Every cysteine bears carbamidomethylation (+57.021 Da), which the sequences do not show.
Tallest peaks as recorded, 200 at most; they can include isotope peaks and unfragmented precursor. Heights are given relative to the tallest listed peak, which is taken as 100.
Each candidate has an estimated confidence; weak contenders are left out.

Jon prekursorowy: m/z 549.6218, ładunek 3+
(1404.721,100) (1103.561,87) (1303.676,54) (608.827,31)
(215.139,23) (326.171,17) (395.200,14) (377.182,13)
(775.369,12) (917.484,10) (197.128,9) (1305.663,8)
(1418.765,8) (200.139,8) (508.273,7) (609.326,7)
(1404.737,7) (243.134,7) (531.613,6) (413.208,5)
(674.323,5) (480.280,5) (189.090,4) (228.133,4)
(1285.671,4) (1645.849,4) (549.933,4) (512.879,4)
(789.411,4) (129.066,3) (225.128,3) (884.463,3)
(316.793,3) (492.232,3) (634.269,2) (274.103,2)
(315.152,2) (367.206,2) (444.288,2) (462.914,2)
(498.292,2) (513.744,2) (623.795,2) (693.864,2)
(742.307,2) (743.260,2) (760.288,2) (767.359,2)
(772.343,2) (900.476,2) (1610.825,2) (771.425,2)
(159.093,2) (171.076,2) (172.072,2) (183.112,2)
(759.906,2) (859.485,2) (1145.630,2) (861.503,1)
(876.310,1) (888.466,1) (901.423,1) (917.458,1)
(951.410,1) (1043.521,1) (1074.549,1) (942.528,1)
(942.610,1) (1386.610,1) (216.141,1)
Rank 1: EITSIWQTDELRR
Confidence in the match: 99%
Mods: none
Share of listed intensity explained: 63%
Bonds covered: 5 of 12
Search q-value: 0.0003
Protein: phosphoenolpyruvate carboxylase (CEY00_Acc28561, A0A2R6PH86)
Protein's organism: Actinidia chinensis
Observed mass: 1645.844 Da
Residues whose order the peaks leave open: E1-I2, Q7-R13
Annotation: 159.093 Imm-W, 215.139 a2, 216.141 a2 M+1, 243.134 b2, 326.171 b3-18, 413.208 b4-18, 608.827 y9^2, 609.326 y9^2 M+1, 693.864 y11-18^2, 917.484 y7, 1103.561 y8, 1285.671 y10-18, 1303.676 y10, 1404.721 y11

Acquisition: Organism(s): Actinidia chinensis. Extracellular vesicles (pollensomes) were isolated from the medium of kiwi pollen germinated in vitro and profiled by proteomics. The aim was to characterise the vesicle proteome and its markers such as ALIX homolog. The sample: material: extracellular vesicles from pollen; treatment: germinated pollen; medium: germination medium (10% sucrose, boric acid, calcium nitrate). Enzyme: trypsin. Run on TripleTOF 6600.